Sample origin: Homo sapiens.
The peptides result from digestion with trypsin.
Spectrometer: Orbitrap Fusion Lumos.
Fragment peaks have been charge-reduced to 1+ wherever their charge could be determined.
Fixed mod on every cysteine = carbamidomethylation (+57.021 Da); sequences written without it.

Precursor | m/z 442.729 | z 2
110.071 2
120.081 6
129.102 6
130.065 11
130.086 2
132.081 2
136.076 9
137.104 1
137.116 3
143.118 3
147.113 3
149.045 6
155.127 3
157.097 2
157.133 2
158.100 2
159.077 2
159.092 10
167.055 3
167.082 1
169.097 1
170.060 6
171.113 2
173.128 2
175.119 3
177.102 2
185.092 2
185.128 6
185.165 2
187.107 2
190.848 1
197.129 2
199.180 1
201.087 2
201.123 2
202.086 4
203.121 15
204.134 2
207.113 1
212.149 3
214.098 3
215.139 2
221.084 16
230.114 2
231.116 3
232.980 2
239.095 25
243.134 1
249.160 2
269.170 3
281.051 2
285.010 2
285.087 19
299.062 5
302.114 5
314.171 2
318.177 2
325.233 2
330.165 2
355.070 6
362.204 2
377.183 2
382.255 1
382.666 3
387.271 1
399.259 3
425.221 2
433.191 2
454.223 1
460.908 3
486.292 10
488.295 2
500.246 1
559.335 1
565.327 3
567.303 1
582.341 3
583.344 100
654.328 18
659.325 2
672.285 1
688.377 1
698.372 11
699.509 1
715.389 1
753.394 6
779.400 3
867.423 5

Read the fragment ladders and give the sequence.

A neutral mass of 883.443 Da follows from the precursor at m/z 442.729 with charge 2+.

Beginning at water plus a proton (19.018), read the y ions from the C-terminus:
y1 185.128: +166.110 = R(+10.01)
y3 399.259: +214.131 = a gap consistent with L/I + T
y4 486.292: +87.033 = S
y5 583.344: +97.052 = P
y6 698.372: +115.028 = D
Subtract the last y ion from the whole peptide (MH+): 186.08 = W

Partial sequence: WDPS<214.131>R[Label:13C(6)15N(4)].

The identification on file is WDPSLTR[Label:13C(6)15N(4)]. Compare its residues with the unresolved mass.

Gap 214.131 -> LT (214.132)
The whole peptide comes to 883.443 Da, against 883.443 measured.

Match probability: 99%
Peaks accounted for:
- 583.344: y5
- 698.372: y6
- 159.092: imm(W)
- 486.292: y4
- 185.128: y1
- 302.114: b2
- 399.259: y3